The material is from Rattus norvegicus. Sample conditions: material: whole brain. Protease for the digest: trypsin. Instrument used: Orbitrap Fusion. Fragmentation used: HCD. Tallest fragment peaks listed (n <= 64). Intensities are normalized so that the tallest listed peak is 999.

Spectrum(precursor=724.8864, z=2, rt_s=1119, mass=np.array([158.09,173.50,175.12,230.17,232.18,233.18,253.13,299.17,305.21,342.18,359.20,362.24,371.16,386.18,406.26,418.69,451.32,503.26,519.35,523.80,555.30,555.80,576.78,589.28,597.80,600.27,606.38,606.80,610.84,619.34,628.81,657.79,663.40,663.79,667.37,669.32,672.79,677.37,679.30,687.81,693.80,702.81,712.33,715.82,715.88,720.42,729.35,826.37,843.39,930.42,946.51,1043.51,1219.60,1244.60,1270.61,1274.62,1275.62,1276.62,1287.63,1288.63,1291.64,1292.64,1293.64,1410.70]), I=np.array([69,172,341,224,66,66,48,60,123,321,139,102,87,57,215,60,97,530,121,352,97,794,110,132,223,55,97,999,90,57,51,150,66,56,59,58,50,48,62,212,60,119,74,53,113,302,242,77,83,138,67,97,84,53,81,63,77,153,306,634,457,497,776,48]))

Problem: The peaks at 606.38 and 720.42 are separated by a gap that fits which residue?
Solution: Gap: 114.04 | Match: asparagine (N) | Residue mass: 114.04

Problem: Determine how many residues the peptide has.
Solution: Residues: 11.

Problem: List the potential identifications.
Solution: [+304.2071]-TISNPEGSPSR
Confidence: confident
Also possible: none in contention

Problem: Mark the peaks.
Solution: 503.26 (y5), 175.12 (y1), 342.18 (y3-NH3), 720.42 (b4), 729.35 (y7), 406.26 (b1), 359.20 (y3), 930.42 (y9), 305.21 (cleaved tag), 519.35 (b2), 715.88 (precursor-H2O++), 606.38 (b3), 1043.51 (y10), 371.16 (internal-PEGS), 843.39 (y8), 826.37 (y8-NH3), 712.33 (y7-NH3), 158.09 (y1-NH3), 946.51 (b6)